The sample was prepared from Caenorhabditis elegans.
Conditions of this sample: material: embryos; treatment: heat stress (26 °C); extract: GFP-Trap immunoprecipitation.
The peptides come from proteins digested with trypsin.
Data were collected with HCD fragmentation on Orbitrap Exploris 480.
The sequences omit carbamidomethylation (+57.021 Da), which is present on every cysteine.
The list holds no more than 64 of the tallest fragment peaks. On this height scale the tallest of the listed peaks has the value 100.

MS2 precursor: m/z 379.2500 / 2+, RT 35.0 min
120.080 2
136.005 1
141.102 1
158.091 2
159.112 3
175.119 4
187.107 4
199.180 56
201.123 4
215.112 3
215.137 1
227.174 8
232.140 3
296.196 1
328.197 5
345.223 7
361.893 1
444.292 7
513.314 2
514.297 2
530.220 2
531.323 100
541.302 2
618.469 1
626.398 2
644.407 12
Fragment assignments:
531.323,y5
199.180,a2
644.407,y6
227.174,b2
444.292,y4
345.223,y3
328.197,y3-NH3
187.107,int. SV
175.119,y1
201.123,int. IS
159.112,int. SV-CO
215.112,y2-NH3
232.140,y2
513.314,y5-H2O
158.091,y1-NH3
626.398,y6-H2O
514.297,y5-NH3
296.196,b3-H2O
Leading candidate: LISVLGR
Probability correct: 99%
Lower-ranked matches: none in contention
Modified residues: none
Matched intensity: 95%
Protein match: protein kinase C (pkn-1, A0A4V0ILM7)
Organism: Caenorhabditis elegans
Residues whose order the peaks leave open: none